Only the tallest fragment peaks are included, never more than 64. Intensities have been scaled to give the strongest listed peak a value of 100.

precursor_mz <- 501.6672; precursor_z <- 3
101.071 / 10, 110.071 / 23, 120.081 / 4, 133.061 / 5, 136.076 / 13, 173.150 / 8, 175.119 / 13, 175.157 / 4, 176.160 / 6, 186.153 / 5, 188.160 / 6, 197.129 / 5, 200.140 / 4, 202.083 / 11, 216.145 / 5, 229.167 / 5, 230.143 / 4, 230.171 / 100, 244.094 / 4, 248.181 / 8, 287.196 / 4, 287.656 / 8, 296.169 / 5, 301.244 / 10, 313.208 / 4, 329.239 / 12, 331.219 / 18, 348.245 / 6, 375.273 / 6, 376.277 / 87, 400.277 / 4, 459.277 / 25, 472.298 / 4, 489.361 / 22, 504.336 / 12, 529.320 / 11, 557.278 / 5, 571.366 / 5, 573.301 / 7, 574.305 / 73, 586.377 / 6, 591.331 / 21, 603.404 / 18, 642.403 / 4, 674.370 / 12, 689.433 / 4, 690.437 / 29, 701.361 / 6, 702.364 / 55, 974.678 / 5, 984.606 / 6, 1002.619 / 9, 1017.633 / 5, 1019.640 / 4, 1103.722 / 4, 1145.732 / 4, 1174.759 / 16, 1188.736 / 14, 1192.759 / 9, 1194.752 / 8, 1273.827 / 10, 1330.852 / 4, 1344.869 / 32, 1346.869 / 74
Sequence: (tmt)-VAELK(tmt)GAK(tmt) - moderate, 65%; else (tmt)-VAELK(tmt)QK(tmt) - very weak, 35%
Measured neutral mass: 1501.980 Da
Identified fragments (top candidate):
whole tag: 230.171
a1: 301.244
b1: 329.239
y1: 376.277
b2: 400.277
y3: 504.336
b3: 529.320
b4: 642.403
y5: 974.678
y6: 1103.722
y7: 1174.759

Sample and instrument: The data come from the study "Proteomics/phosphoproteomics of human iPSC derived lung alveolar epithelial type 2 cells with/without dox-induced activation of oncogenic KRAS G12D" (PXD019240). Organism(s): Homo sapiens. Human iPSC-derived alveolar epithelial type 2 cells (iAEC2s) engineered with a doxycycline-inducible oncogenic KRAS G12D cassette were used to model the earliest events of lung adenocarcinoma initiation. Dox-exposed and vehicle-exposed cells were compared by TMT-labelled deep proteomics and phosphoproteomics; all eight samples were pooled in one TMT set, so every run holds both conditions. Recorded for this sample: strain: iPSC line with NKX2-1 GFP and SFTPC tdTomato reporters; material: iPSC-derived alveolar epithelial type 2 cells; genotype: doxycycline-inducible KRAS G12D in AAVS1; extract: whole proteome; tmt mix: doxycycline vs vehicle. Digestion: trypsin. For these measurements the instrument was Q Exactive HF-X. Fragments with a clear isotope pattern were recalculated as singly charged ions.